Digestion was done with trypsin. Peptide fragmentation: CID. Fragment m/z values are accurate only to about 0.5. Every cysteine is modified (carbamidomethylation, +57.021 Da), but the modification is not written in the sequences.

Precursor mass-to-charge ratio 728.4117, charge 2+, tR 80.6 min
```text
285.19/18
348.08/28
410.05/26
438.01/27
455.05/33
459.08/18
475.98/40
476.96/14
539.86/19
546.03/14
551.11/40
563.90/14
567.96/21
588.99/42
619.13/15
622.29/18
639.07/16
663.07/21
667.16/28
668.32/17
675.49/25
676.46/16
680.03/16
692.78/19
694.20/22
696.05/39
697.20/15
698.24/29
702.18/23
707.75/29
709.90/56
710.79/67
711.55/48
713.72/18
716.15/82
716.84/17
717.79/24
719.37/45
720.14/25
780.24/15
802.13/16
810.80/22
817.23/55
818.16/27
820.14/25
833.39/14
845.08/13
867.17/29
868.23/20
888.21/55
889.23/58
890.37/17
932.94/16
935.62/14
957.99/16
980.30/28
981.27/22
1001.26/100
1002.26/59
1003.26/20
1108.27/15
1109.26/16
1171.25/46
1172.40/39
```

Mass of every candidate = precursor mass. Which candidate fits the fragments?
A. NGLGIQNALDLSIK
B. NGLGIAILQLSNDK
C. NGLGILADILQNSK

C, that is, NGLGILADILQNSK. Matching the b and y ions to the spectrum gives 6 for A, 6 for B and 15 for C.

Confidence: near certain, 99%
Ion assignments:
1001.26,y9
1002.26,y9 isotope
888.21,y8
817.23,y7
1171.25,y11
719.37,precursor-H2O^2
588.99,y5
551.11,b6-NH3
475.98,y4
1172.40,y11 isotope
455.05,b5
867.17,b9
348.08,y3
980.30,b10
818.16,y7 isotope
438.01,b5-NH3
702.18,y6
981.27,b10 isotope
567.96,b6
868.23,b9 isotope
639.07,b7
1108.27,b11
476.96,y4 isotope